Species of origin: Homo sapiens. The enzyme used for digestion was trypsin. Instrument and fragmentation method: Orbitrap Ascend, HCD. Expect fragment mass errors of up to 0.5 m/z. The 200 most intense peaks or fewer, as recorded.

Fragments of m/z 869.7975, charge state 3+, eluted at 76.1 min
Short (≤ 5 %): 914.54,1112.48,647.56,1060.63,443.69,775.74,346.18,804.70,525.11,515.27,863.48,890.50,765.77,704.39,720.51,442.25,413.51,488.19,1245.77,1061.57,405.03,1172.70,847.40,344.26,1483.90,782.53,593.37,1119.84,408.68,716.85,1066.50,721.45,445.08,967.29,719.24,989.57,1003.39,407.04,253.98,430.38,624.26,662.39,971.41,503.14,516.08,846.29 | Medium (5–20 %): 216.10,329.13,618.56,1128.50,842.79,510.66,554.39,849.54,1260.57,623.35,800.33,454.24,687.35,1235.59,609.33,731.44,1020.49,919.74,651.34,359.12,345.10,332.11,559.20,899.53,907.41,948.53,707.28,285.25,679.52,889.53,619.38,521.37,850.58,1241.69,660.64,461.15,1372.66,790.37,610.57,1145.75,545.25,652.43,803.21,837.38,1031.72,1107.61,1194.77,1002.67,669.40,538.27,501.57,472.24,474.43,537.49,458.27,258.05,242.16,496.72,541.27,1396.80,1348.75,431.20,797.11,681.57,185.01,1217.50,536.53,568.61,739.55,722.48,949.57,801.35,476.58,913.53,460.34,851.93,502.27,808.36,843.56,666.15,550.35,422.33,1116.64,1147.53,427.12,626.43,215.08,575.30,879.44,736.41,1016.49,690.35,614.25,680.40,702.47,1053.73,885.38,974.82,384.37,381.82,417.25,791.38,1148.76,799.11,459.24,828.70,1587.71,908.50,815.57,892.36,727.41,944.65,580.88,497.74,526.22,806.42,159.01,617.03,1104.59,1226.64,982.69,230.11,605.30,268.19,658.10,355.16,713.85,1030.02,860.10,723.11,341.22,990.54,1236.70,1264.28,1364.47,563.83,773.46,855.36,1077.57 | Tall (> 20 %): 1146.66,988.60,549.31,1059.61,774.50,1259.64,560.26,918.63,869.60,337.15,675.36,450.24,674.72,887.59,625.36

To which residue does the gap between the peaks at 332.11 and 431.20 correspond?
With a residue mass of 99.07, valine (V) matches the gap of 99.09.

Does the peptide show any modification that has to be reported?
Yes, this peptide carries carbamidomethylation on C7 and a heavy SILAC label on R23.

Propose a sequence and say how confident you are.
AQHIVPC[Carbamidomethyl]TISQLLSATLVDEVFR[Label:13C(6)15N(4)]
Certainty: 99%
Alternative assignments: none in contention

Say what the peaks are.
y2 332.11 | y3 431.20 | y4 560.26 | y5 675.36 | y6 774.50 | y7 887.59 | y8 988.60 | y9 1059.61 | y10 1146.66 | y11 1259.64 | y12 1372.66 | b3 337.15 | b4 450.24 | b5 549.31 | b7 806.42 | b8 907.41 | b8^2 454.24 | b9 1020.49 | b10 1107.61 | b10^2 554.39 | b11 1235.59 | b11^2 618.56 | b12 1348.75 | b13^2 731.44 | y11-H2O 1241.69 | b8-H2O 889.53 | b11-H2O^2 609.33 | a5 521.37 | b5+i 550.35 | y8+i 989.57 | y9+i 1060.63 | y10+i 1147.53 | b11+i 1236.70 | y11+i 1260.57